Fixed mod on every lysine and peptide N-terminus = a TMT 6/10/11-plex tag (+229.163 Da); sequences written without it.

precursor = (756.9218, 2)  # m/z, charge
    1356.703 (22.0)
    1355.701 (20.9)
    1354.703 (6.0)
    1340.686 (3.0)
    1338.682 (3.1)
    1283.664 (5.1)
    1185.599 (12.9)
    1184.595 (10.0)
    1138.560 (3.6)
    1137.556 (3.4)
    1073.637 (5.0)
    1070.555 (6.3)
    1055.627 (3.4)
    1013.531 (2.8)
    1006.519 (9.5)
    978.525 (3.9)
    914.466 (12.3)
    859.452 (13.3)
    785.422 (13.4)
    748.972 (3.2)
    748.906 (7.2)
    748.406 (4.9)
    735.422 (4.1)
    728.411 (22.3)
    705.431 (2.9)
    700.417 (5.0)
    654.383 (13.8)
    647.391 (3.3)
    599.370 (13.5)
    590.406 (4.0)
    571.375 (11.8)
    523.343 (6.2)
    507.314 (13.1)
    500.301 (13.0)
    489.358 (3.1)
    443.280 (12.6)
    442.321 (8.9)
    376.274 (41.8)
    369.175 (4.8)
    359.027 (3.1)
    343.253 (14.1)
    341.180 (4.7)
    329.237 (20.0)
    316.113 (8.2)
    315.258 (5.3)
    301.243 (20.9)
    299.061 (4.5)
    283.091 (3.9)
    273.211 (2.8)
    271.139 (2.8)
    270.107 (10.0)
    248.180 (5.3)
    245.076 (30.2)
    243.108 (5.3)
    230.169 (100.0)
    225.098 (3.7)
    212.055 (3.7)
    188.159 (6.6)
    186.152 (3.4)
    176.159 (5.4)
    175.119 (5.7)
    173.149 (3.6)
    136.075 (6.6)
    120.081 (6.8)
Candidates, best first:
1. VNGVEMFMK (99%)
Modified residues: only the fixed ones
Monoisotopic mass: 1511.8246 Da
Share of listed intensity explained: 62%
Backbone bonds with an ion: 8 of 8
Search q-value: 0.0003
Protein: beta-mannosidase (beta-Man, Q9VMY5)
Position in protein: 368-376
Precursor neutral mass: 1511.829 Da
Order not fixed by the main ion series: none
Fragment matches:
  376.274 y1
  507.314 y2
  654.383 y3
  785.422 y4
  914.466 y5
  1013.531 y6
  1070.555 y7
  1184.595 y8
  329.237 b1
  443.280 b2
  500.301 b3
  599.370 b4
  728.411 b5
  859.452 b6
  1006.519 b7
  1137.556 b8
  301.243 a1
  571.375 a4
  700.417 a5
  978.525 a7
  748.406 p-NH3 2+
  271.139 internal NGV
  120.081 imm(F)
  230.169 intact tag
  748.906 p-NH3 2+ isotope
  1138.560 b8 isotope
  1185.599 y8 isotope

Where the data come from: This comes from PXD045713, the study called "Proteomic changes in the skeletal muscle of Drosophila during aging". Species: Drosophila melanogaster. Conditions of this sample: run type: fraction series; strain: w1118; material: thorax (skeletal muscle), male; mixed conditions: age 1 week and 8 weeks; fraction: 4. The proteins were cleaved with trypsin. Mass spectrometer Orbitrap Fusion, fragmentation HCD.